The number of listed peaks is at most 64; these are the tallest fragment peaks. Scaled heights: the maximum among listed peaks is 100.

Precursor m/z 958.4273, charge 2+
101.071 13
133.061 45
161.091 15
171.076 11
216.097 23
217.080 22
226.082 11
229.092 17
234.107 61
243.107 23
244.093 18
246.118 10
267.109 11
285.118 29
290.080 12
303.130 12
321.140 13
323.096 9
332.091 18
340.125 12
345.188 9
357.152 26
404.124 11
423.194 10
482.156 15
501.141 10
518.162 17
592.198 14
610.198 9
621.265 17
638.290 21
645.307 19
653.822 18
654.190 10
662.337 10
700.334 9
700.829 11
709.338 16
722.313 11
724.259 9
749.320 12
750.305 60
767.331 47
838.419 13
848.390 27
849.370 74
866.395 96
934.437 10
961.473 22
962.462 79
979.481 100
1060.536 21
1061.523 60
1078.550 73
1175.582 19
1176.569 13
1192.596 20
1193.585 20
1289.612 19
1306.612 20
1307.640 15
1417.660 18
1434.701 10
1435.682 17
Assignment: QDSLGHEVIVNNQC(cm)STN
Match probability: 99%
PTMs: carboxymethylation on C14 | Elemental formula: C76H122N24O32S | Error: +1.2 ppm | Matched intensity: 80% | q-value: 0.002 | Source protein: A-kinase anchor protein 4 (AKAP4, Q5JQC9) | Location: 752-768 | Protein's organism: Homo sapiens | Order taken from the database: Q1-D2, S3-H6
Peak assignments: 101.07 -> a1; 133.06 -> y1; 216.10 -> a2; 217.08 -> y2-NH3; 226.08 -> b2-H2O; 229.09 -> int. NN; 234.11 -> y2; 243.11 -> int. NQ; 244.09 -> b2; 267.11 -> int. HE; 290.08 -> int. QC(cm); 303.13 -> a3; 321.14 -> y3; 357.15 -> int. NNQ; 404.12 -> int. NQC(cm); 482.16 -> y4; 518.16 -> int. NNQC(cm); 592.20 -> y5-H2O; 621.27 -> b6-NH3; 638.29 -> b6; 645.31 -> b12-NH3++; 653.82 -> b12++; 709.34 -> b13-NH3++; 724.26 -> y6; 749.32 -> b7-H2O; 750.31 -> b7-NH3; 767.33 -> b7; 848.39 -> b8-H2O; 849.37 -> b8-NH3; 866.40 -> b8; 961.47 -> b9-H2O; 962.46 -> b9-NH3; 979.48 -> b9; 1060.54 -> b10-H2O; 1061.52 -> b10-NH3; 1078.55 -> b10; 1175.58 -> b11-NH3; 1192.60 -> b11; 1289.61 -> b12-NH3; 1417.66 -> b13-NH3; 1434.70 -> b13

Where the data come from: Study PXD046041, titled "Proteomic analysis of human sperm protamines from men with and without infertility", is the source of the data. The sample was sourced from Homo sapiens. Sample details: material: sperm; extract: acid-extracted protamines, gel bands of protamine 1 and 2. The proteins were cleaved with chymotrypsin. Mass spectrometer: Orbitrap Fusion Lumos.